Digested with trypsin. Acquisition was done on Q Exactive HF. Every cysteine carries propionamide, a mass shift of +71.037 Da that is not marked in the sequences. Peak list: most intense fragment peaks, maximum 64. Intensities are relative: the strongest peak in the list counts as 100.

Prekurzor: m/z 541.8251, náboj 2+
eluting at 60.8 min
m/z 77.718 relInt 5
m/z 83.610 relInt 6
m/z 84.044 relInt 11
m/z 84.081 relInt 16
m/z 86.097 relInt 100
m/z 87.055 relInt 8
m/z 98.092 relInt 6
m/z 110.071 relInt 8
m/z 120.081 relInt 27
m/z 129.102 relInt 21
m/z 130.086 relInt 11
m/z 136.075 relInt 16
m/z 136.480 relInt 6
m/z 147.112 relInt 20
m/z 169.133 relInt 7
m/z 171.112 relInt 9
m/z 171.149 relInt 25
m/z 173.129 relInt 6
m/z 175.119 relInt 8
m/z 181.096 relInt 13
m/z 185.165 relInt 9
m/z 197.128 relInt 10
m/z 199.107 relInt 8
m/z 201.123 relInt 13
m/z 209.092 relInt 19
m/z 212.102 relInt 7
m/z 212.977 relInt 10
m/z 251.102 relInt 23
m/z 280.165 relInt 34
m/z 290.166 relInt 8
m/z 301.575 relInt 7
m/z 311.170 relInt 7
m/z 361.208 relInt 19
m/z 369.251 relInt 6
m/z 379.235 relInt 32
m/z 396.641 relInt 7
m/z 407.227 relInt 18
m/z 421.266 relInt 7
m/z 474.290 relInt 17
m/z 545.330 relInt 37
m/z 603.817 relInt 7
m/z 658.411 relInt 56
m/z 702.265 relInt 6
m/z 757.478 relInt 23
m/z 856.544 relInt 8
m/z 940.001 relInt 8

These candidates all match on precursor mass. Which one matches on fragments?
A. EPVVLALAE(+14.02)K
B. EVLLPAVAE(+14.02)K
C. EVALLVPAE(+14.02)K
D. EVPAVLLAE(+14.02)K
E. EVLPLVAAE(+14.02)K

EPVVLALAE(+14.02)K, listed as A. The matched b and y ions number 8 for A, 3 for B, 3 for C, 5 for D and 3 for E.

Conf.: 90%
Explained peaks:
84.044: imm(E-H2O)
84.081: imm(K-NH3)
86.097: imm(L/I)
129.102: y(1)-H2O
130.086: y(1)-NH3
147.112: y(1)
169.133: internal-PV-CO
197.128: internal-PV
199.107: a(2)
209.092: b(2)-H2O
290.166: y(2)
361.208: y(3)
369.251: internal-LALA
407.227: b(4)-H2O
474.290: y(4)
545.330: y(5)
658.411: y(6)
757.478: y(7)
856.544: y(8)